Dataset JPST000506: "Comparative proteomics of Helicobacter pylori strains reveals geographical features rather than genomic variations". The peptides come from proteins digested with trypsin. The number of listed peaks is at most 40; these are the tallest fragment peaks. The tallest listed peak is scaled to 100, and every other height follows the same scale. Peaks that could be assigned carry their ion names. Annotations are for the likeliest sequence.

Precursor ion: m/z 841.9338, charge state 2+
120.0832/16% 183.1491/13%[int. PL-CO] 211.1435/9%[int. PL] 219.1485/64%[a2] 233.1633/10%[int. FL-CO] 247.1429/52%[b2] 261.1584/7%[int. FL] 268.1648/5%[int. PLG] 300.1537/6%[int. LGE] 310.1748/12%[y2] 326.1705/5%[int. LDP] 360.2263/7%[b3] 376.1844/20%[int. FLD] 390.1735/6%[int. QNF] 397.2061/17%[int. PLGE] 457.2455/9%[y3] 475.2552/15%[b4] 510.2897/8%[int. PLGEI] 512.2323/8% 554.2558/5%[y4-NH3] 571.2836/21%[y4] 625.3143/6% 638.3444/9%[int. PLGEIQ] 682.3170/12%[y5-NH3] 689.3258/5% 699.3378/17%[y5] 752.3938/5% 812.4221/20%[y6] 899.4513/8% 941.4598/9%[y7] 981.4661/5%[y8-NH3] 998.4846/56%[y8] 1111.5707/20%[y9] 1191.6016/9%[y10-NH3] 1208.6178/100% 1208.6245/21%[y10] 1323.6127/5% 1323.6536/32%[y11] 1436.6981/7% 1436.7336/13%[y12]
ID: VFLDPLGEIQNFYK (99%)
Modifications: none
Chemical formula: C81H119N17O22
Theoretical neutral mass: 1681.8716 Da
Explained intensity: 76%
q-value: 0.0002
Protein: Adenylate kinase (adk, P56104)
Precursor neutral mass: 1681.853 Da
Order taken from the database: V1-F2, Y13-K14